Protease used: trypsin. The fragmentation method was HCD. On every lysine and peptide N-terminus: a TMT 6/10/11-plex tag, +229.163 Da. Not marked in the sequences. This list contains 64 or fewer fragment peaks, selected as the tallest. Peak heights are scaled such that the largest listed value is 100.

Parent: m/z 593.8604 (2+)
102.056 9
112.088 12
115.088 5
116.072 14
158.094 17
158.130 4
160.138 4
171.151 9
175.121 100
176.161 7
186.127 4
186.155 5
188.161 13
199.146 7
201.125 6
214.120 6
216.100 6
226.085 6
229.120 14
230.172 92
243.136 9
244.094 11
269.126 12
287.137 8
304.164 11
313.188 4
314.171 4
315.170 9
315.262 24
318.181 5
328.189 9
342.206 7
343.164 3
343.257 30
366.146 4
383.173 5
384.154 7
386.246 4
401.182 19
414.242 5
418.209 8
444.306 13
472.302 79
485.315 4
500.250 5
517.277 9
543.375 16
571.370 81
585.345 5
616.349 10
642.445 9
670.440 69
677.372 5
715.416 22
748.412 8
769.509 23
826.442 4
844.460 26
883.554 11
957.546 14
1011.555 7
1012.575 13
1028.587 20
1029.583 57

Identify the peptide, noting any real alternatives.
LEVVVNER
Reliability: 99%

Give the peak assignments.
{"imm(E)": 102.056, "imm(R-NH3)": 112.088, "y1-NH3": 158.094, "int VV-CO": 171.151, "y1": 175.121, "int VN-CO": 186.127, "int VV": 199.146, "int EV-CO": 201.125, "int VN": 214.120, "int NE-CO": 216.100, "int NE-H2O": 226.085, "int EV": 229.120, "tag ion": 230.172, "int NE": 244.094, "y2-NH3": 287.137, "y2": 304.164, "int VVN": 313.188, "a1": 315.262, "int EVV": 328.189, "int VNE": 343.164, "b1": 343.257, "y3-NH3": 401.182, "y3": 418.209, "a2": 444.306, "b2": 472.302, "y4-NH3": 500.250, "y4": 517.277, "a3": 543.375, "b3": 571.370, "p-NH3 2+": 585.345, "y5": 616.349, "a4": 642.445, "b4": 670.440, "y6": 715.416, "b5": 769.509, "y7-H2O": 826.442, "y7": 844.460, "b6": 883.554}

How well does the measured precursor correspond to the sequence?
The calculated m/z is 593.8533, so the error is +12.0 ppm.

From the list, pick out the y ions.
y1, y2, y3, y4, y5, y6 and y7.

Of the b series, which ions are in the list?
b1, b2, b3, b4, b5 and b6.